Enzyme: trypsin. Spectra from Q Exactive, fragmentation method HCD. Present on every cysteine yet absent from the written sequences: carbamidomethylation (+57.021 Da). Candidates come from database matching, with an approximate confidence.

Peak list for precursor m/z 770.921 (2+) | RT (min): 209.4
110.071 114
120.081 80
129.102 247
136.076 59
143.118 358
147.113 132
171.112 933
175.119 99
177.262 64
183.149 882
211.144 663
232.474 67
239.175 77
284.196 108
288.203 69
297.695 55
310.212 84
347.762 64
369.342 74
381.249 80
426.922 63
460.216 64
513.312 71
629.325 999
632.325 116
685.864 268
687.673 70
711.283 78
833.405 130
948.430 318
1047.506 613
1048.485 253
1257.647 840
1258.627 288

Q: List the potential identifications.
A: AVLPIVDNSSQELR
How sure: confident

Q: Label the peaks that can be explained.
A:
175.119,y1
288.203,y2
632.325,y5
833.405,y7
948.430,y8
1047.506,y9
1257.647,y11
629.325,y11(2+)
685.864,y12(2+)
171.112,b2
284.196,b3
381.249,b4
143.118,a2
183.149,internal LP-28
211.144,internal LP
310.212,internal VLP

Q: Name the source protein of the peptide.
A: Cytochrome P450 (TRIADDRAFT_55167, B3RU60, Trichoplax adhaerens), residues 158 to 171.

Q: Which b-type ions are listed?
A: b2, b3 and b4.

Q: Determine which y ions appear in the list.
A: y1, y2, y5, y7, y8, y9, y11 and y12.

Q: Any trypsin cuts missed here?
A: Count: 0.